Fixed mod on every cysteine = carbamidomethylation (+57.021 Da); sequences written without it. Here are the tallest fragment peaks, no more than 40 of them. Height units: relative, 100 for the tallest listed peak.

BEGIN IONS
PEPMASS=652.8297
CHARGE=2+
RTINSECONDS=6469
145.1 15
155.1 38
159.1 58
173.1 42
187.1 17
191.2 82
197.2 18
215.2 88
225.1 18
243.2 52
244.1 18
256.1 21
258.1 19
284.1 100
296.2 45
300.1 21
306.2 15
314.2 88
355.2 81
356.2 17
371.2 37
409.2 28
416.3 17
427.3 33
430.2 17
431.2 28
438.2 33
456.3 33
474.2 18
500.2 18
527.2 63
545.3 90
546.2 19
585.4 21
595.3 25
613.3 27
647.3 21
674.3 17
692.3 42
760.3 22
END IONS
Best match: EIALWFPGEATA, probability 99%
Mods: none; Chemical formula: C62H89N13O18; Precursor error: -0.0 ppm; Matched intensity: 53%; Protein match: Nucleoside diphosphate kinase (ndk, O85501); Location: 128-139; Protein's organism: Mycolicibacterium smegmatis; Order not shown by the fragments: E1-I2, P7-A10, T11-A12
Peaks accounted for: 159.1 immonium W, 191.2 y2, 215.2 a2, 225.1 b2-H2O, 243.2 b2, 296.2 b3-H2O, 314.2 b3, 409.2 b4-H2O, 427.3 b4, 430.2 y5-H2O, 545.3 y6, 546.2 y6 isotope, 585.4 a5, 595.3 b5-H2O, 613.3 b5, 674.3 y7-H2O, 692.3 y7, 760.3 b6

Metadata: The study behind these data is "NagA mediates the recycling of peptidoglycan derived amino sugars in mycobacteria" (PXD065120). Taxonomy: Mycolicibacterium smegmatis. Conditions of this sample: material: whole cells; medium: Middlebrook 7H9; time: mid-exponential phase (OD600 0.8); genotype: nagA deletion mutant. Digest: trypsin. Analysis was carried out on Orbitrap Fusion. Fragment m/z values are accurate only to about 0.5.